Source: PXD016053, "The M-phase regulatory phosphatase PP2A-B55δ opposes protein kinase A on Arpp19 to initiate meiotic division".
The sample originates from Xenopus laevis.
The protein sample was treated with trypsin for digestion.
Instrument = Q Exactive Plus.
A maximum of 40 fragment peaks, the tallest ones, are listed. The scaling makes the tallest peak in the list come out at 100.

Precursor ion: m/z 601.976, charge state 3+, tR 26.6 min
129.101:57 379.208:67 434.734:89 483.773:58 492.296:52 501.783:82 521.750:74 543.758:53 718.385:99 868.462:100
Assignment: HIQLPEMSPNQERPK
Match probability: 0.85
Next best: none
Chemical formula: C77H126N24O24S
Monoisotopic mass: 1802.9098 Da
Protein match: Ubiquitin-like modifier-activating enzyme ATG7 (LOC108704011, A0A8J1MYJ6)
Residues: 292-306
Organism: Xenopus laevis
Observed mass: 1802.906 Da
Residues the ladder does not order: H1-Q3, P5-E6, M7-S8, P9-K15
Peak labels: y1-H2O at 129.10, b3 at 379.21, y7++ at 434.73, b4 at 492.30, b6 at 718.39, y7 at 868.46